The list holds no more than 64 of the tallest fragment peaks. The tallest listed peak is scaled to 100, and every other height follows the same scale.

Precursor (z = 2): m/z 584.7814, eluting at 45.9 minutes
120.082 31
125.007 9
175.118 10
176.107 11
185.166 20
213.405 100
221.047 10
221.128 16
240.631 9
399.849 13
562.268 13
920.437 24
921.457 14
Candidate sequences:
1) FTGGMISWNR (0.90)
Modifications: none; Chemical formula: C52H77N15O14S; Theoretical neutral mass: 1167.5495 Da; Mass error: -1.1 ppm; Explained intensity: 34%; Backbone bonds with an ion: 3 of 9; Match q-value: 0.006
Annotation: 120.082 is F immonium; 175.118 is y1; 221.128 is a2; 562.268 is y4; 920.437 is y8

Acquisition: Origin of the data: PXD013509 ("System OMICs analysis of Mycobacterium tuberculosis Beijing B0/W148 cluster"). The sample was sourced from Mycobacterium tuberculosis. Experimental condition: material: cells; medium: Middlebrook 7H9 with OADC; extract: whole-cell lysate, in-gel trypsin digest. The proteins were cleaved with trypsin. Instrument used: Q Exactive.